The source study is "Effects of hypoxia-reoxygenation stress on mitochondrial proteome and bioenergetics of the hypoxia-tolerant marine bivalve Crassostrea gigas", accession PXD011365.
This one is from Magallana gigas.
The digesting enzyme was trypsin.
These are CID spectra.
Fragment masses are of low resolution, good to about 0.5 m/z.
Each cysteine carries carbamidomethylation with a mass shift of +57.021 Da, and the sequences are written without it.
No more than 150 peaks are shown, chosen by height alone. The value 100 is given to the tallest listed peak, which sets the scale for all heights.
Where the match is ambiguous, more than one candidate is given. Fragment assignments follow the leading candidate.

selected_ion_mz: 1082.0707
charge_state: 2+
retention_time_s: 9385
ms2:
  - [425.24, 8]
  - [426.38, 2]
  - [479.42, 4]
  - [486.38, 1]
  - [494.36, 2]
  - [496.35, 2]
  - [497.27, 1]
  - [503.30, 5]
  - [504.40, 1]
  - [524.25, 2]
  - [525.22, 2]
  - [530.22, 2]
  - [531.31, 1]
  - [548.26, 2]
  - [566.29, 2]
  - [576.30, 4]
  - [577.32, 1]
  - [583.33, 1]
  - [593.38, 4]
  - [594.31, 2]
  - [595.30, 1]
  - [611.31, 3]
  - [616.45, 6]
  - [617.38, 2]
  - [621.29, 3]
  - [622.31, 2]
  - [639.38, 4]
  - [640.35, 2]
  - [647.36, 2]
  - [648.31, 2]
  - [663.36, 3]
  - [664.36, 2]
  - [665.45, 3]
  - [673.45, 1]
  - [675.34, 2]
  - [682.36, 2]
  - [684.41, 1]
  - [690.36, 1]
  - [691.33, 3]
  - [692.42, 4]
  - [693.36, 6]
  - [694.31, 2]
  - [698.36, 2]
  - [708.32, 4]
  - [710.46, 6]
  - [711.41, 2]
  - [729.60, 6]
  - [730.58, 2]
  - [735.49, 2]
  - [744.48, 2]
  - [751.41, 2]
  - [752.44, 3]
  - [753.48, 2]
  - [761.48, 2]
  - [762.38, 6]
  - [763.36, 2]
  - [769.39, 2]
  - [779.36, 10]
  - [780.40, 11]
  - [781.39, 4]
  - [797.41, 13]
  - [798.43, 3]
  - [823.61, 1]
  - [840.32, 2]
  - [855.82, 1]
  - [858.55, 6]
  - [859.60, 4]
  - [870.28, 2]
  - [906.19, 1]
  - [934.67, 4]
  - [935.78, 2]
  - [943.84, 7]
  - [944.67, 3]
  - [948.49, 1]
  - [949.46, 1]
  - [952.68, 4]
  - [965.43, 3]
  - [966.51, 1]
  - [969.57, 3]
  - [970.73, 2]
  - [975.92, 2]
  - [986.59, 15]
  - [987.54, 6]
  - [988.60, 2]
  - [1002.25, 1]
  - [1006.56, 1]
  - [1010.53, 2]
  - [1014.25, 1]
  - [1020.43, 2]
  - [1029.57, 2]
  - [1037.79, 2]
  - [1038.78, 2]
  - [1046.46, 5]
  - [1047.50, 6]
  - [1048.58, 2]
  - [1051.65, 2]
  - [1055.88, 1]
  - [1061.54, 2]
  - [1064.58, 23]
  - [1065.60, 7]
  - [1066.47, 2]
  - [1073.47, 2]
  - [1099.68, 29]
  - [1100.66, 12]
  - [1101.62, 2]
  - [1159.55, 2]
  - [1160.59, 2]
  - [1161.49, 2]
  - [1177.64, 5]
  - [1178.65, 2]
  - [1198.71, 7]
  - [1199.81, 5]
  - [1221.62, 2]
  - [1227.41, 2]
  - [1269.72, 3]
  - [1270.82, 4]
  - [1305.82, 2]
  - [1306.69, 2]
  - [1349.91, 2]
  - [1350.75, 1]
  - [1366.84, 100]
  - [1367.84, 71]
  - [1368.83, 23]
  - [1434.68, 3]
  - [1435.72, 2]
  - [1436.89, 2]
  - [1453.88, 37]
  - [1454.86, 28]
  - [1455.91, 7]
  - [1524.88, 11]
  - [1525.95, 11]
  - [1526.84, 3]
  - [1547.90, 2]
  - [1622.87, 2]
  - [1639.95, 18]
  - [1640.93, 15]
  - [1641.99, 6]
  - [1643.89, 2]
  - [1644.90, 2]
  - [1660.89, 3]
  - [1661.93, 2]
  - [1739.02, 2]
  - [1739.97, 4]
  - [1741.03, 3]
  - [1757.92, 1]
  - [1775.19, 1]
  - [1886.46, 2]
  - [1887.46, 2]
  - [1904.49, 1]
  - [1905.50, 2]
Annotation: 503.30 -> y4, 616.45 -> y5, 729.60 -> y6, 858.55 -> y7, 986.59 -> y8, 1099.68 -> y9, 1198.71 -> y10, 1269.72 -> y11, 1366.84 -> y12, 1453.88 -> y13, 1524.88 -> y14, 1639.95 -> y15, 1739.02 -> y16, 425.24 -> b3, 524.25 -> b4, 639.38 -> b5, 710.46 -> b6, 797.41 -> b7, 965.43 -> b9, 1064.58 -> b10, 1177.64 -> b11, 1434.68 -> b13, 1547.90 -> b14, 1660.89 -> b15, 969.57 -> y8-NH3, 1349.91 -> y12-NH3, 621.29 -> b5-H2O, 692.42 -> b6-H2O, 693.36 -> b6-NH3, 779.36 -> b7-H2O, 780.40 -> b7-NH3, 1046.46 -> b10-H2O, 1047.50 -> b10-NH3, 1159.55 -> b11-H2O, 1643.89 -> b15-NH3, 611.31 -> a5, 426.38 -> b3 13C, 504.40 -> y4 13C, 617.38 -> y5 13C, 640.35 -> b5 13C, 694.31 -> b6-NH3 13C, 711.41 -> b6 13C, 730.58 -> y6 13C, 781.39 -> b7-NH3 13C, 798.43 -> b7 13C, 966.51 -> b9 13C, 970.73 -> y8-NH3 13C, 987.54 -> y8 13C, 1048.58 -> b10-NH3 13C, 1065.60 -> b10 13C, 1100.66 -> y9 13C, 1178.65 -> b11 13C, 1199.81 -> y10 13C, 1350.75 -> y12-NH3 13C, 1367.84 -> y12 13C, 1435.72 -> b13 13C, 1454.86 -> y13 13C, 1525.95 -> y14 13C, 1640.93 -> y15 13C, 1644.90 -> b15-NH3 13C, 1661.93 -> b15 13C
Leading candidate: YNFVDASPAVIQELLNEIK
Certainty: 99%
PTMs: none
Share of listed intensity explained: 72%
Bonds covered: 13 of 18
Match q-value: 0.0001
Protein: UspA domain-containing protein (A0A8W8MRT0)
Protein positions: 45-63
Organism: Magallana gigas
Order not shown by the fragments: Y1-F3, N16-K19